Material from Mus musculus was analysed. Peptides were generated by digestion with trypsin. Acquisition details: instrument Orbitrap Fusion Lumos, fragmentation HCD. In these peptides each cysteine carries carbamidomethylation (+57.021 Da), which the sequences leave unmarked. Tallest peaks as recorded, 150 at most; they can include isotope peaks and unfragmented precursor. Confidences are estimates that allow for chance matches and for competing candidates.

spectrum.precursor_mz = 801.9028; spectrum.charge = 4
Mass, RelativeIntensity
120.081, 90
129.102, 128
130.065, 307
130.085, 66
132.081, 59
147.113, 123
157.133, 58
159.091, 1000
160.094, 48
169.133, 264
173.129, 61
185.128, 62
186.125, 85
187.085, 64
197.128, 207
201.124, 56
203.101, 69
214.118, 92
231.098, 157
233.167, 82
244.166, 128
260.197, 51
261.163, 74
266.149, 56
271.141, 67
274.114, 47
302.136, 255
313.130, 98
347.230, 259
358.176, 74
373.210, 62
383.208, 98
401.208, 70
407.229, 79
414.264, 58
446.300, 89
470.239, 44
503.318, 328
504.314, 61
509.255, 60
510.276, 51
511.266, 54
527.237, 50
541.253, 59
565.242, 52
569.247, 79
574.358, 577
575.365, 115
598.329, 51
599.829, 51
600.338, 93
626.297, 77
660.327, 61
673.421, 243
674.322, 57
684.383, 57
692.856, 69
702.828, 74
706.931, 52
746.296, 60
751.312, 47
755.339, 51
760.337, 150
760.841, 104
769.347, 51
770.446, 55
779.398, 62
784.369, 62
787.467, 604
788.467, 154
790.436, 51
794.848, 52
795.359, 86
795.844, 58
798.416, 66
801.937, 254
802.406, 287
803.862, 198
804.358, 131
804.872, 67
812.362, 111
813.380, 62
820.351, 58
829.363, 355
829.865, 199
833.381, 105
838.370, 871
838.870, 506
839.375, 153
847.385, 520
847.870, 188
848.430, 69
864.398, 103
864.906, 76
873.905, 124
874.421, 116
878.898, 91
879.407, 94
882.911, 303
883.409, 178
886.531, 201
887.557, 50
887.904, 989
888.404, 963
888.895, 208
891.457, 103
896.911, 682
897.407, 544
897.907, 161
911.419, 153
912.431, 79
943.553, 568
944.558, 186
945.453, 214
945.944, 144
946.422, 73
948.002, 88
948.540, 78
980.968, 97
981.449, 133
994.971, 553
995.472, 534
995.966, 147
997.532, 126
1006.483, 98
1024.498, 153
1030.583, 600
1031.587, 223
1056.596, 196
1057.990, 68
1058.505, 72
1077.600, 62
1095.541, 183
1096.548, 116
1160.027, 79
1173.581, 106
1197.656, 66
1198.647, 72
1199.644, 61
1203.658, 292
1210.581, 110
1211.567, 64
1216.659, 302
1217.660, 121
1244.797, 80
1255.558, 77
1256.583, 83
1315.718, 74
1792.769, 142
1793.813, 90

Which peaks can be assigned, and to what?
129.102: y1-H2O, 130.085: y1-NH3, 147.113: y1, 157.133: a2, 159.091: imm. W, 160.094: imm. W M+1, 169.133: int(VP-CO), 173.129: int(LS-CO), 185.128: b2, 186.125: int(VN-CO), 197.128: int(VP), 201.124: int(LS), 214.118: int(VN), 244.166: a3, 260.197: y2, 271.141: int(GVN), 347.230: y3, 383.208: int(PVW), 446.300: y4, 470.239: int(PVWS), 503.318: y5, 541.253: a5, 565.242: b16³⁺, 569.247: b5, 574.358: y6, 575.365: y6 M+1, 599.829: y12-H2O²⁺, 673.421: y7, 674.322: b12²⁺, 702.828: b13²⁺, 760.337: b14²⁺, 760.841: b14²⁺ M+1, 770.446: y8-NH3, 787.467: y8, 788.467: y8 M+1, 794.848: b15-H2O²⁺, 798.416: y24³⁺, 803.862: b15²⁺, 804.358: b15²⁺ M+1, 812.362: b7, 838.370: b16-H2O²⁺, 838.870: b16-H2O²⁺ M+1, 839.375: b16-H2O²⁺ M+2, 847.385: b16²⁺, 886.531: y9, 887.904: b17-H2O²⁺, 888.404: b17-H2O²⁺ M+1, 896.911: b17²⁺, 897.407: b17²⁺ M+1, 897.907: b17²⁺ M+2, 911.419: b8, 912.431: b8 M+1, 943.553: y10, 944.558: y10 M+1, 994.971: b19²⁺, 995.472: b19²⁺ M+1, 995.966: b19²⁺ M+2, 1006.483: b9-H2O, 1024.498: b9, 1030.583: y11, 1031.587: y11 M+1, 1160.027: b22²⁺, 1198.647: y12-H2O, 1199.644: y12-H2O M+1, 1210.581: b11, 1216.659: y12, 1217.660: y12 M+1, 1315.718: y13, 1792.769: b17

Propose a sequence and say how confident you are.
ALSCHGWVLGEHGDSSVPVWSGVNVAGVSLK
How sure: 99%

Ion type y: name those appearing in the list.
y1, y2, y3, y4, y5, y6, y7, y8, y9, y10, y11, y12, y13 and y24.

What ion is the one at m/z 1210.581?
The identity of the m/z 1210.581 peak is b11: the first 11 residues (ALSCHGWVLGE), charge 1+.